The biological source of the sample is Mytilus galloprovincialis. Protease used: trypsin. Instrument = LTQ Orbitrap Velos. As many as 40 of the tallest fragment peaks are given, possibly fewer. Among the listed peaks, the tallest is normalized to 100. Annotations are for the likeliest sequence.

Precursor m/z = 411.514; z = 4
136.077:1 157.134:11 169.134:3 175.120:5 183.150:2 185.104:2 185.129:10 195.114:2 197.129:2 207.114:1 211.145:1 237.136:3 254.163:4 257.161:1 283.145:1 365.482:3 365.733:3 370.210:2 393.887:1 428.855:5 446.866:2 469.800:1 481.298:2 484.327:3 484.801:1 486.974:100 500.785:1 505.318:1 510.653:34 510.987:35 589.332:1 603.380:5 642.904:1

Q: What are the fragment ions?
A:
* 157.134 = a2
* 169.134 = internal PV-CO
* 175.120 = y1
* 183.150 = internal PI-CO
* 185.129 = b2
* 197.129 = internal PV
* 211.145 = internal PI
* 254.163 = internal PR
* 257.161 = y2-NH3
* 365.482 = y13^4
* 365.733 = y13^4 13C
* 370.210 = internal AGQL
* 469.800 = y8^2
* 484.327 = y4
* 486.974 = y13^3
* 505.318 = y9^2
* 510.653 = y14^3
* 510.987 = y14^3 13C
* 603.380 = y11^2

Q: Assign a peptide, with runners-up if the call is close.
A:
1) IAPRPVAGQLRPIVR	very high, 99%